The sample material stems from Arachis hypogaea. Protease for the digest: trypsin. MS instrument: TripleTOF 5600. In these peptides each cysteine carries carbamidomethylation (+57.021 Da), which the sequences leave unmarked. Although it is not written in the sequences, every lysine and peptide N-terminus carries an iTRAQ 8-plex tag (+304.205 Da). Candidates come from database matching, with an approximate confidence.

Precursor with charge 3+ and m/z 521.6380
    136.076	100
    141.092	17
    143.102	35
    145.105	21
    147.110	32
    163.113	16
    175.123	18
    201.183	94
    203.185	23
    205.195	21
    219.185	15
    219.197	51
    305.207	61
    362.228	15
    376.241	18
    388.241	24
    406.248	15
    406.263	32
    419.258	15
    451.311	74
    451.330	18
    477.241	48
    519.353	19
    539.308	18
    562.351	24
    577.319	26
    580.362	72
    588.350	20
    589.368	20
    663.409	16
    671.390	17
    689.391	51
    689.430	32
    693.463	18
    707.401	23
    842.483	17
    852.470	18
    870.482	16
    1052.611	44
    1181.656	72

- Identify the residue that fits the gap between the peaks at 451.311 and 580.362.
  The gap is 129.051, which matches glutamate (E), residue mass 129.043.

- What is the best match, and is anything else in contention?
  TLSTYLEK - high, 98%

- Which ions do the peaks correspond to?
  136.076 Imm-Y
451.311 y1
580.362 y2
406.263 b1
562.351 y2-H2O
519.353 b2
852.470 b5-H2O
870.482 b5